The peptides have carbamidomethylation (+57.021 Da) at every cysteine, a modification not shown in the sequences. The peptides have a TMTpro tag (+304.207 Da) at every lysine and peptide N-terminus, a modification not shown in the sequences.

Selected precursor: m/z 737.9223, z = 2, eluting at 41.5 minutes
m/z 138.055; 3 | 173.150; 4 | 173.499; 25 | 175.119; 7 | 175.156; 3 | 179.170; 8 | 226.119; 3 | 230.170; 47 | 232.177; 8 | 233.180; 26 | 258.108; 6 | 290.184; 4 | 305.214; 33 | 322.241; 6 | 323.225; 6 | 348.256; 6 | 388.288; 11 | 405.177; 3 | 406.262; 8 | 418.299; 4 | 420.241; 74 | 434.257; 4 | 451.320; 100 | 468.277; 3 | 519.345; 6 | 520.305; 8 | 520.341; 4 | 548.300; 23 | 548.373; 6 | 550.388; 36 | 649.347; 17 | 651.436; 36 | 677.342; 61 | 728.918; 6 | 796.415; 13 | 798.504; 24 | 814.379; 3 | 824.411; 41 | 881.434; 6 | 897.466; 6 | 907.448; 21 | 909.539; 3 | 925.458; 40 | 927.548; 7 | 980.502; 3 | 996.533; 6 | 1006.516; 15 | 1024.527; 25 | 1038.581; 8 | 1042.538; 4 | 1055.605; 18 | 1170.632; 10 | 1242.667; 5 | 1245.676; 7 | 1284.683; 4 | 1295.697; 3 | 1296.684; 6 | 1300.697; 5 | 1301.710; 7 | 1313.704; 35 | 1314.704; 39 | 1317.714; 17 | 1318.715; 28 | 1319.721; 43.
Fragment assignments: 451.32 [y1 +K], 550.39 [y2 +V], 651.44 [y3 +T], 798.50 [y4 +F], 927.55 [y5 +E], 1055.61 [y6 +Q], 420.24 [b1 +D], 548.30 [b2 +Q], 677.34 [b3 +E], 824.41 [b4 +F], 925.46 [b5 +T], 1024.53 [b6 +V], 909.54 [y5-H2O], 1038.58 [y6-NH3], 907.45 [b5-H2O], 1006.52 [b6-H2O], 520.31 [a2], 649.35 [a3], 796.42 [a4], 897.47 [a5], 996.53 [a6], 728.92 [precursor-H2O²⁺], 258.11 [internal QE], 405.18 [internal QEF], 305.21 [cleaved tag]
Suggested sequence: DQEFTVK, 99%
Mods: only the fixed ones; Molecular formula: C54[13C]14H109N11[15N]4O20; Calculated monoisotopic mass: 1473.8324 Da; Mass error: -1.6 ppm; Matched intensity: 59%; Backbone bonds with an ion: 6 of 6; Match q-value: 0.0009; Organism: Rattus norvegicus

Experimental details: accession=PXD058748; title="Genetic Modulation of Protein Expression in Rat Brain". Material from Rattus norvegicus was analysed. Brain proteomes of two parental rat strains and 29 HXB/BXH recombinant inbred strains were profiled by TMT-based proteomics to map genetic regulation of protein expression. Runs are fractions of pooled TMT-labelled samples, so individual strains are mixed within each run. Sample conditions: material: whole brain. Protease: trypsin. The mass spectrometer used was Orbitrap Fusion, with HCD as the fragmentation method.